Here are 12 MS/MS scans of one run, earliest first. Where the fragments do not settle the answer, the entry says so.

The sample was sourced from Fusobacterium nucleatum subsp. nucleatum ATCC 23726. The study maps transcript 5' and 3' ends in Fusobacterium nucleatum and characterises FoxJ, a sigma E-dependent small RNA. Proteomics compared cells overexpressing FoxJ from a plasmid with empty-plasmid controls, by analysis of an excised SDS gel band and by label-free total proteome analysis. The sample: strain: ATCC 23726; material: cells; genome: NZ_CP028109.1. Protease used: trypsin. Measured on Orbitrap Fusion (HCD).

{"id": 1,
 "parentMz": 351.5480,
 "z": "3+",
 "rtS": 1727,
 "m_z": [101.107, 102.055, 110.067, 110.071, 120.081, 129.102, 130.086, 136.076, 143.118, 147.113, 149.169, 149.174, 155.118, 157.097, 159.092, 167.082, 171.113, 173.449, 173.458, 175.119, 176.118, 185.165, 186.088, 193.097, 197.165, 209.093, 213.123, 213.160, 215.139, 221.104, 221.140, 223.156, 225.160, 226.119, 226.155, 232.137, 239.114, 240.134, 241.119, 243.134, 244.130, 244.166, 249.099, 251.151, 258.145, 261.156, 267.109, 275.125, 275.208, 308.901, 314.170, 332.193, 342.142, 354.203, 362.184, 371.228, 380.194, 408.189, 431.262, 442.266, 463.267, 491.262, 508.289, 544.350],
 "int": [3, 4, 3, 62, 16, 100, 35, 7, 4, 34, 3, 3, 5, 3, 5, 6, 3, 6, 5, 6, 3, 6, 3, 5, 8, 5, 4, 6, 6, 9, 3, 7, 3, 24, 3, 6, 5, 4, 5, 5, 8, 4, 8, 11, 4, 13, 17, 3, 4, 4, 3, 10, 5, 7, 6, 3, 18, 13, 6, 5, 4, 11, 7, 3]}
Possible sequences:
1. KIEHLVANK at M+1, probability 99%
Molecular formula: C47H82N14O13
Matched intensity: 55%
Protein match: Ribosome maturation factor RimM (rimM, Q8RGK8)
Residues: 52-60
Organism: Fusobacterium nucleatum
Observed mass: 1051.622 Da (M+1 peak)
Assigned peaks: 101.107 [a1], 102.055 [Imm-E], 110.071 [Imm-H], 129.102 [y1-18], 130.086 [y1-17], 147.113 [y1], 225.160 [b2-17], 244.130 [y2-17], 261.156 [y2], 332.193 [y3], 354.203 [b3-17], 362.184 [internal IEH-18], 371.228 [b3], 380.194 [internal IEH], 431.262 [y4], 491.262 [b4-17], 508.289 [b4], 544.350 [y5]

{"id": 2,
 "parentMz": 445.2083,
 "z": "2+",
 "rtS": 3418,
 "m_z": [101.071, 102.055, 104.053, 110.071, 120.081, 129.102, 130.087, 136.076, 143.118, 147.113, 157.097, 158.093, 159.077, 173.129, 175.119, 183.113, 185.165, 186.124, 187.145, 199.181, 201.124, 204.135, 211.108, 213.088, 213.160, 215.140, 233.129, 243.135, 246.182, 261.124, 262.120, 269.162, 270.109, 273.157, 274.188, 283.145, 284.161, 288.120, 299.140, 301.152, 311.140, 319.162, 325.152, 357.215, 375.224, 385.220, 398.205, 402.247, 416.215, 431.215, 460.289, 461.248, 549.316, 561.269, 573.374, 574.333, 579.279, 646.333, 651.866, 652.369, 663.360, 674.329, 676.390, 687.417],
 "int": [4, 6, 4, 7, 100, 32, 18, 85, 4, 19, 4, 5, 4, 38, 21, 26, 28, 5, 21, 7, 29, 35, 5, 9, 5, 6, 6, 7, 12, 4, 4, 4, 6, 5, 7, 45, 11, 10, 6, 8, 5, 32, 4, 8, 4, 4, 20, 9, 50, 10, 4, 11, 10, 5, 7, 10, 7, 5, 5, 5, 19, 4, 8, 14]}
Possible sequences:
1. FYYPN(deam)GK, probability 99%
Molecular formula: C44H56N8O12
Matched intensity: 53%
Protein match: MORN repeat protein (HMPREF0397_1313, D5RDM8)
Residues: 226-232
Organism: Fusobacterium nucleatum
Observed mass: 888.402 Da
Assigned peaks: 120.081 [Imm-F], 129.102 [y1-18], 130.087 [y1-17], 136.076 [Imm-Y], 147.113 [y1], 186.124 [y2-18], 204.135 [y2], 213.088 [internal PN(deam)], 233.129 [internal YP-28], 261.124 [internal YP], 270.109 [internal PN(deam)G], 283.145 [a2], 301.152 [y3-18], 311.140 [b2], 319.162 [y3], 398.205 [y4-18], 416.215 [y4], 579.279 [y5]

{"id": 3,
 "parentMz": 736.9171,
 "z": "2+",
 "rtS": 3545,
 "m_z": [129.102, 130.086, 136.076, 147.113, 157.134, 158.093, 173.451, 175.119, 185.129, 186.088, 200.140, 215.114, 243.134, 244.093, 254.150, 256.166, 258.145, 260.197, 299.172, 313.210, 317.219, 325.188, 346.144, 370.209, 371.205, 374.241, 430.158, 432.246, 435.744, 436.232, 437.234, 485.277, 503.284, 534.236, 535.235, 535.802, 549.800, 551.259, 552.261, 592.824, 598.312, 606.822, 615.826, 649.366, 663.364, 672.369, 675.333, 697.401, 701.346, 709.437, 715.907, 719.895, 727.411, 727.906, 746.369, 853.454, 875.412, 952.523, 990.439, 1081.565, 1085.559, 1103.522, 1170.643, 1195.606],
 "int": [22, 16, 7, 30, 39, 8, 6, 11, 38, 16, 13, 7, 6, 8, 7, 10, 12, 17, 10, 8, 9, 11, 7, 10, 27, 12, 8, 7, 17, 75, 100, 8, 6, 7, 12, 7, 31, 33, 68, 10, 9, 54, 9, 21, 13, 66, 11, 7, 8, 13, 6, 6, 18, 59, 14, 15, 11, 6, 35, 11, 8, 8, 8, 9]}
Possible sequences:
1. RREVLSEVENLK at M+1, probability 99%
Molecular formula: C62H110N20O21
Matched intensity: 32%
Protein match: Serine--tRNA ligase (serS, Q8RH11)
Residues: 37-48
Organism: Fusobacterium nucleatum
Observed mass: 1471.820 Da (M+1 peak)
Assigned peaks: 129.102 [y1-18], 130.086 [y1-17], 147.113 [y1], 260.197 [y2], 313.210 [b2], 374.241 [y3], 435.744 [b7(2+)], 485.277 [b8(2+)], 503.284 [y4], 549.800 [b9(2+)], 598.312 [b10-17(2+)], 606.822 [b10(2+)], 649.366 [y11-18(2+)], 663.364 [b11(2+)], 727.411 [precursor-18(2+)], 727.906 [precursor-17(2+)], 853.454 [b7-17], 952.523 [b8-17], 1081.565 [b9-17], 1195.606 [b10-17]

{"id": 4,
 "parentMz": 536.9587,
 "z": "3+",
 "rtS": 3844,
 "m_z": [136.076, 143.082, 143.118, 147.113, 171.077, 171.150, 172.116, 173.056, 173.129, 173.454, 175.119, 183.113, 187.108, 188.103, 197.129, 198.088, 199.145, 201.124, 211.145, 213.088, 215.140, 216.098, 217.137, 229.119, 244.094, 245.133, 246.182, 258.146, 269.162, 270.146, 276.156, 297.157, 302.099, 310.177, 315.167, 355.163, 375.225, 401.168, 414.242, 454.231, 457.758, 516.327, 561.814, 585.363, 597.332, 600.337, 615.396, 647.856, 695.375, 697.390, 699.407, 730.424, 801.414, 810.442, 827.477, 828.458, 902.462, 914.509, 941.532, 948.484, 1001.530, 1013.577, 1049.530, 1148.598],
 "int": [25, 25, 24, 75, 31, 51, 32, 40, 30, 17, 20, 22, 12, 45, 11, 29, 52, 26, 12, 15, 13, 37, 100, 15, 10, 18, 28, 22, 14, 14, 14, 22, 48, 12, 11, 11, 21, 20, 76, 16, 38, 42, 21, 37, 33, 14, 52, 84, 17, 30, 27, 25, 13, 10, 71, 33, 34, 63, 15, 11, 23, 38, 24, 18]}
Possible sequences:
1. NTVTAGDK(me)ITSNFVK, probability 75%
2. NTVTAGD(me)KITSNFVK, probability 10%
The doubt is over which residue is modified.
Protein match: Outer membrane autotransporter barrel domain protein (HMPREF0397_1639, D5REK4)
Residues: 710-724
Organism: Fusobacterium nucleatum
Observed mass: 1607.854 Da
Assigned peaks (best match): 147.113 [y1], 188.103 [a2], 197.129 [y3(2+)], 198.088 [b2-18], 216.098 [b2], 244.094 [internal AGD], 246.182 [y2], 297.157 [b3-18], 315.167 [b3], 561.814 [y10(2+)], 597.332 [y11(2+)], 647.856 [y12(2+)], 695.375 [y6], 697.390 [y13(2+)], 801.414 [b8]

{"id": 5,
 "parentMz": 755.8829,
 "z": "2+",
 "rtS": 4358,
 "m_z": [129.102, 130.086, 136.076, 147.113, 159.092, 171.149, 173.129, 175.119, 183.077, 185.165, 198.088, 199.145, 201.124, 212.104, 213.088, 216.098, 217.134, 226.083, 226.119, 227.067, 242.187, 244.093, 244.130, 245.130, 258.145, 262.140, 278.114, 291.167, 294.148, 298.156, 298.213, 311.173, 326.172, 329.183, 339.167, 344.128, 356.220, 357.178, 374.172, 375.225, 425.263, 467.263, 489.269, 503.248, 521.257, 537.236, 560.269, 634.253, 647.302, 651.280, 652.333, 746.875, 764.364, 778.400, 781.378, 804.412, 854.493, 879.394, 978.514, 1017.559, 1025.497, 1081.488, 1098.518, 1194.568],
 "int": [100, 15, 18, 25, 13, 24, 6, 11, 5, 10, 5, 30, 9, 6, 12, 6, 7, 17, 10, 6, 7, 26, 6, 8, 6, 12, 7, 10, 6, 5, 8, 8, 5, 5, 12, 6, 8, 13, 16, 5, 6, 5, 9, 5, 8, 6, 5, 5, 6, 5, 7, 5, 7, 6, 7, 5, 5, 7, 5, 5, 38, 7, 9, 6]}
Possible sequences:
1. QDLKPFEYNLDK at M+1, probability 99%
Molecular formula: C69H104N16O22
Matched intensity: 54%
Protein match: Nickel ABC transporter, periplasmic nickel-binding protein (nikA, D5RAX1)
Residues: 336-347
Organism: Fusobacterium nucleatum
Observed mass: 1509.751 Da (M+1 peak)
Assigned peaks: 129.102 [y1-18], 130.086 [y1-17], 136.076 [Imm-Y], 147.113 [y1], 216.098 [a2], 226.083 [b2-18], 227.067 [b2-17], 244.093 [b2], 244.130 [y2-18], 262.140 [y2], 329.183 [a3], 339.167 [b3-18], 357.178 [b3], 374.172 [internal PFE], 375.225 [y3], 467.263 [b4-18], 489.269 [y4], 537.236 [internal PFEY], 651.280 [internal PFEYN], 652.333 [y5], 746.875 [precursor-17(2+)], 764.364 [internal PFEYNL], 781.378 [y6], 1025.497 [y8]

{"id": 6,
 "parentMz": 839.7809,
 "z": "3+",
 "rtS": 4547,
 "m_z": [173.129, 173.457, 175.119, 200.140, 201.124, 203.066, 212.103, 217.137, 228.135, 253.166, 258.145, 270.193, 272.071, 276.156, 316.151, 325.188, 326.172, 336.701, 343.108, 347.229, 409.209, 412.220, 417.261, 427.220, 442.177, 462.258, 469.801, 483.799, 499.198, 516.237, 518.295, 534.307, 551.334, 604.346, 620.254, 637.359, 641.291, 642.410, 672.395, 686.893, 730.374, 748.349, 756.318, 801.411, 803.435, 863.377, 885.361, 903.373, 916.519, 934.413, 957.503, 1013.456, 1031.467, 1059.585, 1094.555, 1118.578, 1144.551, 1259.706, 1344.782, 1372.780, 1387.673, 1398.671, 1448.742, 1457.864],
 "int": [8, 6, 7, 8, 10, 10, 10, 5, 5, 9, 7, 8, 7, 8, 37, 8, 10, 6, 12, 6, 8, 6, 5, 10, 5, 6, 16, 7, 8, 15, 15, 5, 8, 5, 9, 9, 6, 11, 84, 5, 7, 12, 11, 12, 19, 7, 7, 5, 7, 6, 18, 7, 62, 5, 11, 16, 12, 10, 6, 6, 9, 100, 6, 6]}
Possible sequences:
1. IRFPKPNIYSGVLPADKNDDEK at M+1, probability 99%
Molecular formula: C113H178N30O35
Matched intensity: 30%
Protein match: Elongation factor G (fusA, D5REM4)
Residues: 398-419
Organism: Fusobacterium nucleatum
Observed mass: 2516.321 Da (M+1 peak)
Assigned peaks: 253.166 [b2-17], 258.145 [y2-18], 270.193 [b2], 276.156 [y2], 325.188 [internal PNI], 412.220 [internal PADK], 417.261 [b3], 483.799 [b8(2+)], 516.237 [y9(2+)], 620.254 [y5], 637.359 [b11(2+)], 641.291 [internal PADKND], 642.410 [b5], 686.893 [b12(2+)], 748.349 [y6], 863.377 [y7], 934.413 [y8], 1013.456 [y9-18], 1031.467 [y9], 1144.551 [y10], 1344.782 [a12], 1372.780 [b12], 1387.673 [y13]

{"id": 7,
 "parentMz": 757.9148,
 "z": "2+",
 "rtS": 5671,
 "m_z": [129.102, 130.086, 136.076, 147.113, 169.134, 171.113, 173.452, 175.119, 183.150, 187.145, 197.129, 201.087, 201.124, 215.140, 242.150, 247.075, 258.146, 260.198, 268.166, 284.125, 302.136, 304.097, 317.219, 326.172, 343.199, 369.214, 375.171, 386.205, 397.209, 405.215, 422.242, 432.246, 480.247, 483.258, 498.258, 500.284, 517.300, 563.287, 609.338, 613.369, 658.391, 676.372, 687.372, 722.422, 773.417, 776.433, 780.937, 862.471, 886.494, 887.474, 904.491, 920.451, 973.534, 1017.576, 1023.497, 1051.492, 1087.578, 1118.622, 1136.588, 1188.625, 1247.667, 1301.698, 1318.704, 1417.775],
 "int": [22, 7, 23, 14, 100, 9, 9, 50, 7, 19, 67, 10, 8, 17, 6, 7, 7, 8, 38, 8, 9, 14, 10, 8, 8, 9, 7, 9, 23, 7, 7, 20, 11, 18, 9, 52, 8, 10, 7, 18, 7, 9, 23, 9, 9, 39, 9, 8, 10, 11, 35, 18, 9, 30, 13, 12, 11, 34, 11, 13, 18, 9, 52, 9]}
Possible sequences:
1. PVAETLQYLPLDR, probability 99%
Molecular formula: C69H111N17O21
Matched intensity: 67%
Protein match: Rubredoxin (bcd, D5RDA0)
Residues: 477-489
Organism: Fusobacterium nucleatum
Observed mass: 1513.815 Da
Assigned peaks: 136.076 [Imm-Y], 169.134 [a2], 171.113 [internal VA], 175.119 [y1], 187.145 [internal TL-28], 197.129 [b2], 201.087 [internal AE], 215.140 [internal TL], 242.150 [internal LQ], 268.166 [b3], 284.125 [internal AET-18], 302.136 [internal AET], 326.172 [internal PLD], 343.199 [internal TLQ], 369.214 [a4], 386.205 [y3-17], 397.209 [b4], 405.215 [internal LQY], 480.247 [b5-18], 483.258 [y4-17], 498.258 [b5], 500.284 [y4], 613.369 [y5], 776.433 [y6], 904.491 [y7], 1017.576 [y8], 1118.622 [y9], 1247.667 [y10], 1318.704 [y11], 1417.775 [y12]

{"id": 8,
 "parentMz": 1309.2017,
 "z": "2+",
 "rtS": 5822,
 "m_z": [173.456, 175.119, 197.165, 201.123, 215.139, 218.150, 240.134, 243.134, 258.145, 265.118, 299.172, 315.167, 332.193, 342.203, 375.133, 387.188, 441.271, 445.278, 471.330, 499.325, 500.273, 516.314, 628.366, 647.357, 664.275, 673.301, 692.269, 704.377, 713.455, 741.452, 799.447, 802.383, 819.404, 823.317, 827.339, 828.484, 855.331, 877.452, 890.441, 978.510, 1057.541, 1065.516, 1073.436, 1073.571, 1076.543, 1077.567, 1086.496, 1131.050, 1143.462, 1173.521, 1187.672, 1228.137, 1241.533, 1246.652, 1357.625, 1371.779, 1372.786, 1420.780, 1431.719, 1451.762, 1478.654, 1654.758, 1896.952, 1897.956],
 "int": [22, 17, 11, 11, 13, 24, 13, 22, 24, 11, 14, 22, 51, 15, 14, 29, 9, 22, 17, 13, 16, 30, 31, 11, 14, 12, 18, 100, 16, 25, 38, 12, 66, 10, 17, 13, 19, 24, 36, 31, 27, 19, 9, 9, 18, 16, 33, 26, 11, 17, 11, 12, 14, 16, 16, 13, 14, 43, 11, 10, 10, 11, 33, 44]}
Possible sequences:
1. KLSGIEISTGSLGQGLSVAN(deam)GMALNAK, probability 99%
Molecular formula: C111H193N31O39S
Matched intensity: 47%
Protein match: Transketolase, thiamine diphosphate binding domain protein (tkt, D5RFZ0)
Residues: 107-133
Organism: Fusobacterium nucleatum
Observed mass: 2616.389 Da
Assigned peaks: 201.123 [y2-17], 218.150 [y2], 240.134 [internal LSG-18], 258.145 [internal LSG], 299.172 [internal LGQ], 315.167 [y3-17], 332.193 [y3], 375.133 [internal AN(deam)GM], 387.188 [internal SGIE], 445.278 [y4], 471.330 [a5], 499.325 [b5], 516.314 [y5], 628.366 [b6], 647.357 [y6], 704.377 [y7], 713.455 [a7], 741.452 [b7], 802.383 [y8-17], 819.404 [y8], 828.484 [b8], 890.441 [y9], 1076.543 [y11], 1246.652 [y13], 1431.719 [y15]

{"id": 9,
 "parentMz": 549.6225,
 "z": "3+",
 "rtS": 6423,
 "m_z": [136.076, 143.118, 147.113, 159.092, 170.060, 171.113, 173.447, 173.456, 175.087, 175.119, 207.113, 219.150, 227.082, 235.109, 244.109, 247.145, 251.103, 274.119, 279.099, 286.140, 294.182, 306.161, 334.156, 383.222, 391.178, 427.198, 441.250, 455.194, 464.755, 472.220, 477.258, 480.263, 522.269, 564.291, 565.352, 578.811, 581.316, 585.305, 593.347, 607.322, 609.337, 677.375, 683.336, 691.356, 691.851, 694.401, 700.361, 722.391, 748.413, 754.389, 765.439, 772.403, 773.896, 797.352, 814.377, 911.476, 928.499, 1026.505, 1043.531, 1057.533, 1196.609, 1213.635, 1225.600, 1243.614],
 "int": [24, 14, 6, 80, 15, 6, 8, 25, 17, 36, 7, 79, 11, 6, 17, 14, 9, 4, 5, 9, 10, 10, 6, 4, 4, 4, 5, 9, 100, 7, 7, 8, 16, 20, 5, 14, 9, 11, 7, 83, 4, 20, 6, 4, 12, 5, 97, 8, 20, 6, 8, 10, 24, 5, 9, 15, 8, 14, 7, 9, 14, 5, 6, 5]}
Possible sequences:
1. VFWGLDYALSYRR at M+1, probability 99%
Molecular formula: C79H112N20O19
Matched intensity: 80%
Protein match: V-type ATP synthase alpha chain (ntpA, D5RFM7)
Residues: 409-421
Organism: Fusobacterium nucleatum
Observed mass: 1645.846 Da (M+1 peak)
Assigned peaks: 136.076 [Imm-Y], 143.118 [internal GL-28], 159.092 [Imm-W], 171.113 [internal GL], 175.119 [y1], 207.113 [internal YA-28], 219.150 [a2], 235.109 [internal YA], 244.109 [internal WG], 247.145 [b2], 251.103 [internal SY], 279.099 [internal DY], 286.140 [internal GLD], 306.161 [internal FW-28], 334.156 [internal FW], 383.222 [y6(2+)], 391.178 [internal FWG], 464.755 [y7(2+)], 472.220 [internal WGLD], 477.258 [y3-17], 522.269 [y8(2+)], 564.291 [y4-17], 578.811 [y9(2+)], 581.316 [y4], 607.322 [y10(2+)], 677.375 [y5-17], 691.356 [y11-18(2+)], 691.851 [y11-17(2+)], 694.401 [y5], 700.361 [y11(2+)], 748.413 [y6-17], 765.439 [y6], 773.896 [y12(2+)], 911.476 [y7-17], 928.499 [y7], 1026.505 [y8-17], 1043.531 [y8], 1196.609 [y10-17], 1213.635 [y10]

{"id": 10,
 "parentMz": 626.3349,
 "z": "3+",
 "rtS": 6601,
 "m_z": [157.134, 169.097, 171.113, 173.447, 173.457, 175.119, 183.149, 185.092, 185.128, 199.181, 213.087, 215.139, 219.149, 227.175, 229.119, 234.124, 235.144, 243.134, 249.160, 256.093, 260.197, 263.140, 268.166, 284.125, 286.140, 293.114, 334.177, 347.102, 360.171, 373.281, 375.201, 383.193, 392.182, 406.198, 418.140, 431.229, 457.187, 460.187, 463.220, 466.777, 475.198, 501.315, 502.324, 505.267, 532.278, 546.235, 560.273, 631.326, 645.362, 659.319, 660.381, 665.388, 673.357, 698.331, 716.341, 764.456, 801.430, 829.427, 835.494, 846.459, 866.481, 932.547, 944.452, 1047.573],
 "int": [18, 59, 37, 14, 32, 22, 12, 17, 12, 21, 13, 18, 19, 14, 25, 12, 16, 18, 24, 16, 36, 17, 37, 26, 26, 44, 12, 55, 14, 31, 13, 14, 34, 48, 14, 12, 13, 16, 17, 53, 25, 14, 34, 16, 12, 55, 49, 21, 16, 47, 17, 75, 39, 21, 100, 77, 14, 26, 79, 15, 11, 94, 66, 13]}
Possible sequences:
1. KAC(cam)DALGLDPAVYELLK at M+1, probability 99%
Molecular formula: C84H138N20O26S
Matched intensity: 87%
Protein match: Glutamate dehydrogenase (gluD, D5RE87)
Residues: 18-34
Organism: Fusobacterium nucleatum
Observed mass: 1875.983 Da (M+1 peak)
Assigned peaks: 157.134 [internal AL-28], 169.097 [internal PA], 171.113 [internal LG], 185.092 [internal DP-28], 185.128 [internal AL], 199.181 [internal LL-28], 213.087 [internal DP], 215.139 [internal EL-28], 227.175 [internal LL], 229.119 [internal LD], 235.144 [internal VY-28], 243.134 [internal EL], 260.197 [y2], 263.140 [internal VY], 268.166 [internal PAV], 284.125 [internal DPA], 286.140 [internal GLD], 293.114 [internal YE], 334.177 [internal AVY], 347.102 [internal AC(cam)D], 360.171 [b3], 373.281 [y3], 383.193 [internal GLDP], 392.182 [internal VYE], 406.198 [internal YEL], 418.140 [internal AC(cam)DA], 431.229 [internal PAVY], 457.187 [b4-18], 460.187 [internal C(cam)DAL], 463.220 [internal AVYE], 466.777 [y8(2+)], 475.198 [b4], 502.324 [y4], 505.267 [internal VYEL], 546.235 [b5], 560.273 [internal PAVYE], 631.326 [a6], 659.319 [b6], 665.388 [y5], 673.357 [internal PAVYEL], 698.331 [b7-18], 716.341 [b7], 764.456 [y6], 801.430 [a8], 829.427 [b8], 835.494 [y7], 932.547 [y8], 944.452 [b9], 1047.573 [y9]

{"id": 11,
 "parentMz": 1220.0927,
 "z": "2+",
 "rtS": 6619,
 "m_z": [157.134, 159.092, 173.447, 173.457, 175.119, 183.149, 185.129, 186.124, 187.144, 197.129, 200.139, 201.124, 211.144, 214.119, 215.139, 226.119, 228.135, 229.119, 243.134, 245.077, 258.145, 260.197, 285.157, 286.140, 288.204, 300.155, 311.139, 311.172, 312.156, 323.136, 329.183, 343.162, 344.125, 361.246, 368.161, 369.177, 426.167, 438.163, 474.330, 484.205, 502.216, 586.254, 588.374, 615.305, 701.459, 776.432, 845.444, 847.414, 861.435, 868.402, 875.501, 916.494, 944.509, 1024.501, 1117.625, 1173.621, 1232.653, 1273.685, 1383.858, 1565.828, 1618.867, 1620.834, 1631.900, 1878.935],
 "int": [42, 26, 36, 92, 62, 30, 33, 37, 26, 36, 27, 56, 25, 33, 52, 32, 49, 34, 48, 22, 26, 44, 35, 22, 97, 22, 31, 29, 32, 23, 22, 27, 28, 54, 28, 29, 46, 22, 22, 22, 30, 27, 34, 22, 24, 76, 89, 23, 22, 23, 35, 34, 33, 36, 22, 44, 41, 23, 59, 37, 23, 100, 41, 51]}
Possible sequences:
1. AIDNN(deam)KTEFDYFYDINLTIK at M+1, probability 45%
2. AIDN(deam)NKTEFDYFYDINLTIK at M+1, probability 35%
Observed mass: 2438.171 Da (M+1 peak)
Assigned peaks (best match): 157.134 [a2], 185.129 [b2], 260.197 [y2], 300.155 [b3], 361.246 [y3], 474.330 [y4], 588.374 [y5], 701.459 [y6]

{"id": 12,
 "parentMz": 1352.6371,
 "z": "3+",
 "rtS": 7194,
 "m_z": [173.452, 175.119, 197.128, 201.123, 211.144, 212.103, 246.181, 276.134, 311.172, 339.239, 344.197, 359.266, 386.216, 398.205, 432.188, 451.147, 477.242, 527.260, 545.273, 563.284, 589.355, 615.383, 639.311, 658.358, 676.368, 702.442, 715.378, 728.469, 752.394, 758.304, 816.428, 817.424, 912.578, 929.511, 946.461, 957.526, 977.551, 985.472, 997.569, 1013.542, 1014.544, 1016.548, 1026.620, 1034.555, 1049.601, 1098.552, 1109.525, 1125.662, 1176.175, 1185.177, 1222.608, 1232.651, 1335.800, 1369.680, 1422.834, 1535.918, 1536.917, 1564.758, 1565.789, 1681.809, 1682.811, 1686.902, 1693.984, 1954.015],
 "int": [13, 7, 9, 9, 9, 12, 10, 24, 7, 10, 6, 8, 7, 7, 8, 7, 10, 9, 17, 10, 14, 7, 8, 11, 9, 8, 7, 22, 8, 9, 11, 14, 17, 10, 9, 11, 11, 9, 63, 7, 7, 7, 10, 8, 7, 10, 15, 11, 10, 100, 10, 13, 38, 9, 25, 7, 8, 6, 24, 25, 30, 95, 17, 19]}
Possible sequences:
1. ISIYGDDYPTPDGTC(cam)IRDYIHVMDLADAHYLALNR at M+2, probability 35%
2. ISIYGDDYPTPDGTC(cam)IRDYIHVMDLADAHYLALN(deam)R at M+1, probability 20%
Either deamidation, or the instrument picked a heavier isotope.
Observed mass: 4054.889 Da (M+2 peak)
Assigned peaks (best match): 175.119 [y1], 201.123 [b2], 563.284 [y10-18(2+)], 957.526 [y8]